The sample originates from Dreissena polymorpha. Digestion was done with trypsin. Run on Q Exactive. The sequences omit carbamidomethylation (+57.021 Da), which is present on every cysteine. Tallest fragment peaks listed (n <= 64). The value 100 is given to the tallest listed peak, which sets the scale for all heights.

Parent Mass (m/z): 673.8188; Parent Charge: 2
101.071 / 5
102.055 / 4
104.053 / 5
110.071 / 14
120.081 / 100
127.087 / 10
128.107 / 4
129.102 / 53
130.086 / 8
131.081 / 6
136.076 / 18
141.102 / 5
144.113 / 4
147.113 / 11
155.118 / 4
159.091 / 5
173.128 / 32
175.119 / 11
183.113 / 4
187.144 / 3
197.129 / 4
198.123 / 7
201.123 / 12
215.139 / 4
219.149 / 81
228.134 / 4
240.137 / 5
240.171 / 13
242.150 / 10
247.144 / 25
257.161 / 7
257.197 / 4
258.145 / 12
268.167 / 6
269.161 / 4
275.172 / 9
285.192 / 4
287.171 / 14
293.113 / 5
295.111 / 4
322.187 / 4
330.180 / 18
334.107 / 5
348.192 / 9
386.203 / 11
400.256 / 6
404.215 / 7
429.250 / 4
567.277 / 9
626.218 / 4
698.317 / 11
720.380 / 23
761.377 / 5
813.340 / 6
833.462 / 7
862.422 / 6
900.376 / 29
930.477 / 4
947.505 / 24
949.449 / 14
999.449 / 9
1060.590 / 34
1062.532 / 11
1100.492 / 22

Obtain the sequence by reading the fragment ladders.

Since the precursor at m/z 673.8188 has charge 2+, its neutral mass is 1345.623 Da.

Reading the y ions from the C-terminus, with water plus a proton (19.018) as the start:
y1 147.113: +128.095 = K
y2 275.172: +128.059 = Q
y3 404.215: +129.043 = E
y4 567.277: +163.062 = Y
y5 698.317: +131.040 = M
y6 813.340: +115.023 = D
y7 900.376: +87.036 = S
y8 999.449: +99.073 = V
y9 1100.492: +101.043 = T
From the end of the y ladder to the whole peptide (MH+): 246.14 = a gap (could be F + V, in either order)

Reading from the N-terminal end, the b series starts at a proton (1.007):
b2 247.144: +246.137 = a gap (could be F + V, in either order)
b3 348.192: +101.048 = T

What the steps support is [gap 246.137]TVSDMYEQK; they leave the rest open.

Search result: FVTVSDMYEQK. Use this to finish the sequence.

FV weighs 246.137, for the gap of 246.137.
Peptide mass: 1345.622 Da (calculated).

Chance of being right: 99%
Peak identities: {"immonium Q": 101.071, "immonium E": 102.055, "immonium M": 104.053, "immonium F": 120.081, "y1-H2O": 129.102, "y1-NH3": 130.086, "immonium Y": 136.076, "y1": 147.113, "internal VT-CO": 173.128, "internal VT-H2O": 183.113, "internal VT": 201.123, "a2": 219.149, "b2": 247.144, "y2-H2O": 257.161, "y2-NH3": 258.145, "y2": 275.172, "internal YE": 293.113, "internal MY": 295.111, "b3-H2O": 330.180, "internal SDM": 334.107, "b3": 348.192, "y3-H2O": 386.203, "y3": 404.215, "b4-H2O": 429.250, "y4": 567.277, "y5": 698.317, "y6": 813.340, "y7": 900.376, "y8": 999.449, "y9": 1100.492}